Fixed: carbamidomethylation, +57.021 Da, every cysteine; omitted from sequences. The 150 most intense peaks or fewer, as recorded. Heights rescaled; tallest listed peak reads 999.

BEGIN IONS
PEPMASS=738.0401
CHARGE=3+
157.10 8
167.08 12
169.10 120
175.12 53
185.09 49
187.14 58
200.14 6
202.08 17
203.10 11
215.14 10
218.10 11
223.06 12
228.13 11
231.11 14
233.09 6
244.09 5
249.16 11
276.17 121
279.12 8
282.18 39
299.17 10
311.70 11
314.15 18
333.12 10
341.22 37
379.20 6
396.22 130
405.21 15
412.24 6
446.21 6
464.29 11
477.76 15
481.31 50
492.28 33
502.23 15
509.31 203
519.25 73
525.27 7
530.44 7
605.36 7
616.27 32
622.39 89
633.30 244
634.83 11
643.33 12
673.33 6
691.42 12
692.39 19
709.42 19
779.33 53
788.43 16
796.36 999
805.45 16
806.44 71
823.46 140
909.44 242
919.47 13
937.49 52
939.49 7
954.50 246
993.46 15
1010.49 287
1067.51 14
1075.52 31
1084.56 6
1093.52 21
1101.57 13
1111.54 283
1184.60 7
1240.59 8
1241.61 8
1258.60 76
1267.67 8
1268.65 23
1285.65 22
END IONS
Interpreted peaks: 175.12 [y(1) +R], 276.17 [y(2) +T], 405.21 [y(3) +E], 519.25 [y(4) +N], 633.30 [y(5) +N], 796.36 [y(6) +Y], 909.44 [y(7) +I], 1010.49 [y(8) +T], 1111.54 [y(9) +T], 1258.60 [y(10) +F], 169.10 [b(2) +PA], 282.18 [b(3) +L], 396.22 [b(4) +N], 509.31 [b(5) +I], 622.39 [b(6) +L], 709.42 [b(7) +S], 823.46 [b(8) +N], 954.50 [b(9) +M], 1101.57 [b(10) +F], 502.23 [y(4)-NH3], 616.27 [y(5)-NH3], 779.33 [y(6)-NH3], 993.46 [y(8)-NH3], 1093.52 [y(9)-H2O], 1240.59 [y(10)-H2O], 379.20 [b(4)-NH3], 492.28 [b(5)-NH3], 691.42 [b(7)-H2O], 692.39 [b(7)-NH3], 805.45 [b(8)-H2O], 806.44 [b(8)-NH3], 1084.56 [b(10)-NH3], 1184.60 [b(11)-H2O], 1285.65 [b(12)-H2O], 481.31 [a(5)], 185.09 [int. TT-H2O], 187.14 [int. TI-CO], 200.14 [int. LN-CO], 202.08 [int. SN], 203.10 [int. TT], 215.14 [int. TI], 228.13 [int. LN], 244.09 [int. NE], 279.12 [int. MF], 299.17 [int. ALN], 333.12 [int. SNM], 341.22 [int. LNI], 446.21 [int. LSNM]
Top candidate: PALNILSNMFTTIYNNETR
ID confidence: 0.99
Modifications: none
Theoretical neutral mass: 2211.0994 Da
Mass error: -0.4 ppm
Explained intensity: 92%
Taxon: Nitrososphaera viennensis
Precursor neutral mass: 2211.098 Da
Order taken from the database: P1-A2

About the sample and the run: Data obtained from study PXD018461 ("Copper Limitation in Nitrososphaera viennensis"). The sample under study is from Nitrososphaera viennensis EN76. Recorded for this sample: strain: EN76; material: cells; treatment: copper limitation (TETA chelator); time: 13 days; extract: TRIzol protein extract. Proteolysis: trypsin. Spectrometer: Q Exactive Plus. Where isotope peaks gave a fragment's charge, it was converted to its singly charged m/z.